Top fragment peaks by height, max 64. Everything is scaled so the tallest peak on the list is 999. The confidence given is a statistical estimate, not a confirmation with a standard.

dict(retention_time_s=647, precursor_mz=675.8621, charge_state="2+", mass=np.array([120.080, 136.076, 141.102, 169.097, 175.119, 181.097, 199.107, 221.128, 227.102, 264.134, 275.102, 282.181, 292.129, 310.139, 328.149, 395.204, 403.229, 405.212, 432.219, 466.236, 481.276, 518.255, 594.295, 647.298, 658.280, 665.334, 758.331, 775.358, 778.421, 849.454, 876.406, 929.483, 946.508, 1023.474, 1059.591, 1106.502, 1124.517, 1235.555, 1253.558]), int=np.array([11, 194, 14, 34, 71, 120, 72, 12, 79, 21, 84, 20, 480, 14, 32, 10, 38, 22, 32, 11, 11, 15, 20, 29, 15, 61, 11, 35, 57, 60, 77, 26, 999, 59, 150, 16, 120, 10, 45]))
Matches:
1. YQIPALAQAGYR (99%)
PTMs: none
Calculated mass: 1349.7092 Da
Intensity explained: 74%
Bond coverage: 9 of 11
Assigned peaks:
175.12 y1+
395.20 y3+
466.24 y4+
594.30 y5+
665.33 y6+
778.42 y7+
849.45 y8+
946.51 y9+
1059.59 y10+
292.13 b2+
405.21 b3+
929.48 y9-NH3+
275.10 b2-NH3+
264.13 a2+
141.10 int(PA-CO)
169.10 int(PA)
282.18 int(IPA)
481.28 int(PALAQ)
136.08 immonium Y

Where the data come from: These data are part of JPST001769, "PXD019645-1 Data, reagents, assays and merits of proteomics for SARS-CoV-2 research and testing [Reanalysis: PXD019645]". The data also served to build spectral libraries for DIA and PRM assays of SARS-CoV-2 proteins. Protease: trypsin. Mass spectrometer: Orbitrap Fusion Lumos.